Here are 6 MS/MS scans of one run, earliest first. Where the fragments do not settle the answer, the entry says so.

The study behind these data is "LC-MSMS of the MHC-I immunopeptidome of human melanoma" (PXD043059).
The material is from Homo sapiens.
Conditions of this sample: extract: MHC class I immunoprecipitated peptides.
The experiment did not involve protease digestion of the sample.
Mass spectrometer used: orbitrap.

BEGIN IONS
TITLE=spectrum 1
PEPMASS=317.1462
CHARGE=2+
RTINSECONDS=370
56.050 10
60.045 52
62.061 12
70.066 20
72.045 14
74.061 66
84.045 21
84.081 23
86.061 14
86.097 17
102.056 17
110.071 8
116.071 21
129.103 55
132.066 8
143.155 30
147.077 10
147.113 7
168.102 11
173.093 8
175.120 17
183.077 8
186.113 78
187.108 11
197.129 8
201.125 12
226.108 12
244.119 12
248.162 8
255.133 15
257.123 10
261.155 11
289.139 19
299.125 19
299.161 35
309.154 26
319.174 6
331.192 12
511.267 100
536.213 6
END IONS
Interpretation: no confident match

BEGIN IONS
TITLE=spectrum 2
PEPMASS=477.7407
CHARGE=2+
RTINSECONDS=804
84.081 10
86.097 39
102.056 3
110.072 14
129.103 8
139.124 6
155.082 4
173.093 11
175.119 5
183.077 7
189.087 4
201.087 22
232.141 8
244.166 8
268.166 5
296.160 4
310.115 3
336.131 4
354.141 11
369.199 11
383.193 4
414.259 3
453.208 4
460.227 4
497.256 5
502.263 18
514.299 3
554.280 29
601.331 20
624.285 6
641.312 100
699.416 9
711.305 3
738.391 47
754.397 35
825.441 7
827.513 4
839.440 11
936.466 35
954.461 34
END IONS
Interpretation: not identified

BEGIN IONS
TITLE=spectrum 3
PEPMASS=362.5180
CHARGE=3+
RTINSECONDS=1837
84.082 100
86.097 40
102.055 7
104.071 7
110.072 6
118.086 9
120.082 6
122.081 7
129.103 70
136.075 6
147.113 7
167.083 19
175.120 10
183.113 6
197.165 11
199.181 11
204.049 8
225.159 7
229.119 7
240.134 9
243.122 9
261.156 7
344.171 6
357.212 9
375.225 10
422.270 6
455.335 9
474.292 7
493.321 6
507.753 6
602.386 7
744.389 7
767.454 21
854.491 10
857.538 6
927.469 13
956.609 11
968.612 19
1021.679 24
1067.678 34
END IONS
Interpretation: ASYGRDAFAK
Match confidence: favoured
Annotation:
84.08 immonium K-NH3
120.08 immonium F
129.10 y1-H2O+
136.08 immonium Y
147.11 y1+
183.11 y3++
507.75 y9++
927.47 y8+

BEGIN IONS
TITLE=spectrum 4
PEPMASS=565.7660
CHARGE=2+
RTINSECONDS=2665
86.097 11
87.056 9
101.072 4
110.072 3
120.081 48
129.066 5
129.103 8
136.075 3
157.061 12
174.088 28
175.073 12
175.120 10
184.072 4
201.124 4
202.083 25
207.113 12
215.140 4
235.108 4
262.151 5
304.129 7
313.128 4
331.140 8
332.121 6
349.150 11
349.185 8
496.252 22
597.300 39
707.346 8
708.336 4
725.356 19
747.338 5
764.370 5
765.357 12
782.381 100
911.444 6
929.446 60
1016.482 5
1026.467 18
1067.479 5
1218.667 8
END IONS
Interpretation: no confident match

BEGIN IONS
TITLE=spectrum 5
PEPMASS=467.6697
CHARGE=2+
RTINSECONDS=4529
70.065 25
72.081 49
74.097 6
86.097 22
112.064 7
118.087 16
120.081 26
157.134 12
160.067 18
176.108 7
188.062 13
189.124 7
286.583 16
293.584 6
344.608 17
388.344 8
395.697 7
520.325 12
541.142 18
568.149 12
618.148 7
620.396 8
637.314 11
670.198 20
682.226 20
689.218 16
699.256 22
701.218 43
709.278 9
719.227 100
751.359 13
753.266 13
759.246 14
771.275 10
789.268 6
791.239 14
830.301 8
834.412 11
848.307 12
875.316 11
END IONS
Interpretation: unassigned

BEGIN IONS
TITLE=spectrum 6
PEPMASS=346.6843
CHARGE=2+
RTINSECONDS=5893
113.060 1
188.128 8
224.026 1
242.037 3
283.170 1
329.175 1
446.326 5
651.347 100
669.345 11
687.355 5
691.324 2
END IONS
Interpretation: not identified